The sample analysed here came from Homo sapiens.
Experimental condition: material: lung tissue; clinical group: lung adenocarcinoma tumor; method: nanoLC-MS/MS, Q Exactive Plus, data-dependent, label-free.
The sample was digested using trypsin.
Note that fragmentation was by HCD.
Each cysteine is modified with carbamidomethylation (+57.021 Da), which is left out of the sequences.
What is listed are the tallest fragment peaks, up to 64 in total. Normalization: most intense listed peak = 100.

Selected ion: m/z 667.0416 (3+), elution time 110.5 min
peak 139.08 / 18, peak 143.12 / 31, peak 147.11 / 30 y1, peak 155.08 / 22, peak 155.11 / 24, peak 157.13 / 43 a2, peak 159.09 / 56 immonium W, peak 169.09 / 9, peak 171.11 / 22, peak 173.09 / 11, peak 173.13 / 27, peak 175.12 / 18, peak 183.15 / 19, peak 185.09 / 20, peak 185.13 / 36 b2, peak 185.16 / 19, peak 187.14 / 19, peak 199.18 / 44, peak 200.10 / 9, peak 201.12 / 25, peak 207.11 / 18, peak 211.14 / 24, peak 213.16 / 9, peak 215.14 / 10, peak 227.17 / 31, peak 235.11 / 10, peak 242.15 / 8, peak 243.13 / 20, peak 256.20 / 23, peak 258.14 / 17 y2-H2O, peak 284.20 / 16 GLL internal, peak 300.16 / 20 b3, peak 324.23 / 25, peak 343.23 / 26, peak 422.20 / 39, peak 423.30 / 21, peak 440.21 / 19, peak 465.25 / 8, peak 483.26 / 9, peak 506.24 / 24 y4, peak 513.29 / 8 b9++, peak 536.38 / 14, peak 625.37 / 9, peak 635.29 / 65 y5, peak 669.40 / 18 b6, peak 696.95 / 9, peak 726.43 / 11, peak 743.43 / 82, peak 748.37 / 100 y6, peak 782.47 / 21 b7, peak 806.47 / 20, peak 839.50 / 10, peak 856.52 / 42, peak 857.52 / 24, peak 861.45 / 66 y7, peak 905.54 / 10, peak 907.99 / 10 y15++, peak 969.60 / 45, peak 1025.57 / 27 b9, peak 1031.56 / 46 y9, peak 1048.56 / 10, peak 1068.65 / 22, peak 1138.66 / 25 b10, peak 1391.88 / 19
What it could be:
* LADLKQLWGLLIEETEK	high, 99%
Calculated mass: 1998.1037 Da | Precursor error: -0.4 ppm | Source protein: Spectrin beta chain, non-erythrocytic 1 (SPTBN1, Q01082) | Species: Homo sapiens | Precursor neutral mass: 1998.103 Da | Order taken from the database: L1-A2, L4-Q6, E14-E16